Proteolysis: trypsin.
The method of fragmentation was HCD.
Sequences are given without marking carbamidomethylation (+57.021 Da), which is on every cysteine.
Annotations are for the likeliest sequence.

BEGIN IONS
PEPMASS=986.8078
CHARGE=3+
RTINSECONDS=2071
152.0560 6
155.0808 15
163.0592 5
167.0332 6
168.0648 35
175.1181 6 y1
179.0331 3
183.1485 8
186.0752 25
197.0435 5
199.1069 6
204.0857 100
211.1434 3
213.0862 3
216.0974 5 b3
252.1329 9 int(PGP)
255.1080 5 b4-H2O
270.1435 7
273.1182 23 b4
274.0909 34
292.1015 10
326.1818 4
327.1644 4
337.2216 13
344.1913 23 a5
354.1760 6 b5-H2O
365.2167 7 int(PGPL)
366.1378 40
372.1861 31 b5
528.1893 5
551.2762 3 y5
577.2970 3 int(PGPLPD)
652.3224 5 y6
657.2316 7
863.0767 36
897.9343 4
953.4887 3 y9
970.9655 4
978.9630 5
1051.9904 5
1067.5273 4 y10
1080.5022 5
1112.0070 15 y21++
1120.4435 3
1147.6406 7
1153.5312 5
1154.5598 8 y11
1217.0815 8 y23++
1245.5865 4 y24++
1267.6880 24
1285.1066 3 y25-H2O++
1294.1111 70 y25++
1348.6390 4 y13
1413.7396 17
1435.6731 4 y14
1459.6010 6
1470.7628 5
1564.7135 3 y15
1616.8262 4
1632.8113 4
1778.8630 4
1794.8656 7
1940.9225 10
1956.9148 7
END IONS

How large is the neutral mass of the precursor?
2957.402 Da, found by subtracting 1.00728 from the m/z and multiplying the difference by 3.

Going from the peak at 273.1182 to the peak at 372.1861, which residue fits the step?
Difference 99.0679, in line with valine (V) (residue mass 99.0684).

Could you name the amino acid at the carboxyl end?
Arginine (R)

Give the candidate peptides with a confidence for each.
{"SGAGVPGPLPDFGLEESGHSNSTITTSSTR": 0.99}